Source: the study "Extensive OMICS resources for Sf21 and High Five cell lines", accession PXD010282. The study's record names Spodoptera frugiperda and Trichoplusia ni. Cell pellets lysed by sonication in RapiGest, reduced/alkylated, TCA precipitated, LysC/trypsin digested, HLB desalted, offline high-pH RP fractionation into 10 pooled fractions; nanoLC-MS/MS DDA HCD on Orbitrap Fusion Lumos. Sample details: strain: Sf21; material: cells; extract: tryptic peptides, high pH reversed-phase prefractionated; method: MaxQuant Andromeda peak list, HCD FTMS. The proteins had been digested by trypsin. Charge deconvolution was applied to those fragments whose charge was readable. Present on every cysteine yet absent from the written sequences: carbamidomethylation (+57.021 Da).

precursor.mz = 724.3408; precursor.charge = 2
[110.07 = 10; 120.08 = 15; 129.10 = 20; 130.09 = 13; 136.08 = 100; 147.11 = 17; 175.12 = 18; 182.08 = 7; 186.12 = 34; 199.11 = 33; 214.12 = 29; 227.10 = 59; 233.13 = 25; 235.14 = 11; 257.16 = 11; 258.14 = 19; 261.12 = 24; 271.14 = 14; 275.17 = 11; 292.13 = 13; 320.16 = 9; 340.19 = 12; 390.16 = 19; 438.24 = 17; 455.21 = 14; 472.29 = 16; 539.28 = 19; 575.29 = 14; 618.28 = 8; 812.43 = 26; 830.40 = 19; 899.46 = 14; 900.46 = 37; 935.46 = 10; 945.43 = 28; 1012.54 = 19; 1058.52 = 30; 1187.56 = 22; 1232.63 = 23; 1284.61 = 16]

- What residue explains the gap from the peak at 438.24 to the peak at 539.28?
  A gap of 101.04 fits threonine (T), residue mass 101.05.

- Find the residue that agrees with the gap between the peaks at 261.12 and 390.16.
  Gap 129.04: glutamate (E), residue mass 129.04.

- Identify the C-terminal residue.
  The residue is lysine (K).

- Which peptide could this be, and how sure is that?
  YPEIDYQTYQK (confidence 0.99)

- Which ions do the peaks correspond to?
  136.08: immonium Y | 227.10: PE internal | 199.11: PE-CO internal | 1058.52: y(8) | 945.43: y(7) | 233.13: a(2) | 261.12: b(2) | 1187.56: y(9) | 129.10: y(1)-H2O | 830.40: y(6) | 258.14: y(2)-NH3 | 539.28: y(4) | 390.16: b(3) | 438.24: y(3) | 147.11: y(1) | 1284.61: y(10) | 455.21: PEID internal | 292.13: YQ internal | 130.09: y(1)-NH3 | 340.19: PEI internal | 275.17: y(2) | 257.16: y(2)-H2O | 618.28: b(5)

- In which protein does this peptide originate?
  Uncharacterized protein LOC118280449 isoform X1 (LOC118280449, A0A9R0F3W4, Spodoptera frugiperda), residues 206 to 216 (shared; other genes: 1).